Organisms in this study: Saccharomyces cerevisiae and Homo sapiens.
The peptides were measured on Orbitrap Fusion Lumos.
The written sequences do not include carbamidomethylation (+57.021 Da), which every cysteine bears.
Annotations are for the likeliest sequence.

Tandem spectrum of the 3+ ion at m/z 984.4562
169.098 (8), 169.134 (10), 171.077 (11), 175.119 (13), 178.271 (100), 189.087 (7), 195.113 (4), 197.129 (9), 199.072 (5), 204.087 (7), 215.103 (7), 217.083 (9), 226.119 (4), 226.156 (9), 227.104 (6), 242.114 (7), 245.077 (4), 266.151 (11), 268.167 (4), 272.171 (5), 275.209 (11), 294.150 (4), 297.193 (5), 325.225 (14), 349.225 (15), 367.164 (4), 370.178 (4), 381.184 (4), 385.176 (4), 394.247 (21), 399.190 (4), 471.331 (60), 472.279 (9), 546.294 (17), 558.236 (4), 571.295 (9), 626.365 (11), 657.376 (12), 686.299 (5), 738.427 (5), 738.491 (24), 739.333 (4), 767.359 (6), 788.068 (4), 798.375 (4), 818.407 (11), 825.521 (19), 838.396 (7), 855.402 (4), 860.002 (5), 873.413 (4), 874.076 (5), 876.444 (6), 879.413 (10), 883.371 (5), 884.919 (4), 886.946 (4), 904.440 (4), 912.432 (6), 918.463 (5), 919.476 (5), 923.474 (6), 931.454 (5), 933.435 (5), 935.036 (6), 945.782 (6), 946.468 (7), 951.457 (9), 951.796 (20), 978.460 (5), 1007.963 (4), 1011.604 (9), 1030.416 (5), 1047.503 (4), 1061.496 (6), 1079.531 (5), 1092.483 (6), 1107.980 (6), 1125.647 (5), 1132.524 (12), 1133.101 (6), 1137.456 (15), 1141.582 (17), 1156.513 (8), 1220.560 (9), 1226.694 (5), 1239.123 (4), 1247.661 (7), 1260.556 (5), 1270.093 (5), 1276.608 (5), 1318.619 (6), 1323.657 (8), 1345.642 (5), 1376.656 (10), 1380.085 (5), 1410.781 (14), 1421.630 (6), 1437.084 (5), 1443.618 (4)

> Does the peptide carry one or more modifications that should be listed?
Yes: phosphorylation on S7, phosphorylation on S11 and phosphorylation on S13.

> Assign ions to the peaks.
m/z 275.209: y2
m/z 471.331: y4
m/z 738.491: y7
m/z 825.521: y8
m/z 1011.604: y9
m/z 1125.647: y10
m/z 1226.694: y11
m/z 1410.781: y13
m/z 226.156: b2
m/z 394.247: b4
m/z 1079.531: b10
m/z 1276.608: b12-H3PO4
m/z 1443.618: b13-H3PO4
m/z 951.796: prec-H3PO4³⁺
m/z 978.460: prec-H2O³⁺
m/z 266.151: internal PPA
m/z 268.167: internal PAV
m/z 325.225: internal PVK
m/z 558.236: internal PPS[Phospho]PV
m/z 686.299: internal PPS[Phospho]PVQ

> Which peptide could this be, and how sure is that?
KPPAPPS[Phospho]PVQS[Phospho]QS[Phospho]PSTNWSPAVPVKK [85%]; or KPPAPPS[Phospho]PVQSQS[Phospho]PS[Phospho]TNWSPAVPVKK [10%]; or KPPAPPS[Phospho]PVQS[Phospho]QSPS[Phospho]TNWSPAVPVKK [5%]

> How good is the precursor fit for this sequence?
The expected m/z is 984.4550, making the error +1.2 ppm.

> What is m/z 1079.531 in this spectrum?
m/z 1079.531, ion b10, the first 10 residues (KPPAPPSPVQ), charge 1+.

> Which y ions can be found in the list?
y2, y4, y7, y8, y9, y10, y11 and y13.